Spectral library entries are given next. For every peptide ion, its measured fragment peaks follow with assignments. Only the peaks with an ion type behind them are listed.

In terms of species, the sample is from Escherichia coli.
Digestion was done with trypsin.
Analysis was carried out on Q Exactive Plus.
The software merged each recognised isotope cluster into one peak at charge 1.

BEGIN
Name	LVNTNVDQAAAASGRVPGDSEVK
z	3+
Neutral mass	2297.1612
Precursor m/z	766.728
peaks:
2168.054[212] y22-NH3
2086.011[9999] y21
2068.985[2446] y21-NH3
2068.003[1300] y21-H2O
1971.967[3515] y20
1870.921[4865] y19
1756.878[3413] y18
1657.808[7480] y17
1414.726[759] y15
1130.579[175] y11
1093.042[132] y22^2+
771.900[1016] y16^2+
731.350[805] y7
672.344[764] y14^2+
636.828[476] y13^2+
542.293[146] b5
462.256[737] y4
327.202[717] b3
246.181[724] y2
216.098[1182] int(NT)
213.160[2081] b2
188.102[156] int(NT-CO)
185.165[4025] a2
147.112[472] y1
129.102[137] y1-H2O
END
Confidence: 99%

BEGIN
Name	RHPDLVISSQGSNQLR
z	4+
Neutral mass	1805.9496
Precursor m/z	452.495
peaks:
918.516[1477] b8
900.501[2552] b8-H2O
831.478[948] b7
718.400[9999] b6
674.356[5820] y6
657.326[257] y6-NH3
619.330[5518] b5
617.334[1294] y5
530.303[1573] y4
506.245[1233] b4
416.249[2310] b7^2+
294.167[333] b2
288.202[476] y2
253.627[621] b4^2+
175.119[2229] y1
110.072[3030] imm(H)
101.071[1529] imm(Q)
END
Confidence: 99%

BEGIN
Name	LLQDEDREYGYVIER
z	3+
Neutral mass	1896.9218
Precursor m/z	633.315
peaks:
1784.847[3237] y14
1671.760[9999] y13
1653.740[4255] y13-H2O
1543.701[3171] y12
1428.673[1191] y11
1299.629[287] y10
1184.607[418] y9
736.394[292] y6
679.370[327] y5
516.313[370] y4
417.246[132] y3
242.150[248] int(LQ)
227.175[569] b2
199.181[2585] a2
175.119[381] y1
136.076[472] imm(Y)
101.071[352] imm(Q)
END
Confidence: 99%

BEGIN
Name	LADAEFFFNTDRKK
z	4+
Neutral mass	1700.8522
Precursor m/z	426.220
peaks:
1202.633[687] y9
1055.562[2376] y8
908.494[3264] y7
891.470[568] y7-NH3
761.428[712] y6
647.385[343] y5
519.283[151] y8-H2O^2+
500.234[407] b5
445.746[381] y7-H2O^2+
431.309[406] y3
381.219[559] y6^2+
316.114[251] int(DAE)
300.155[882] b3
295.145[178] int(FF)
267.149[806] int(FF-CO)
201.087[138] int(AE)
187.072[201] int(AD)
185.129[171] b2
159.076[178] int(AD-CO)
157.134[205] a2
147.113[472] y1
130.086[165] y1-NH3
129.102[416] y1-H2O
120.081[9999] imm(F)
102.055[453] imm(E)
END
Confidence: 99%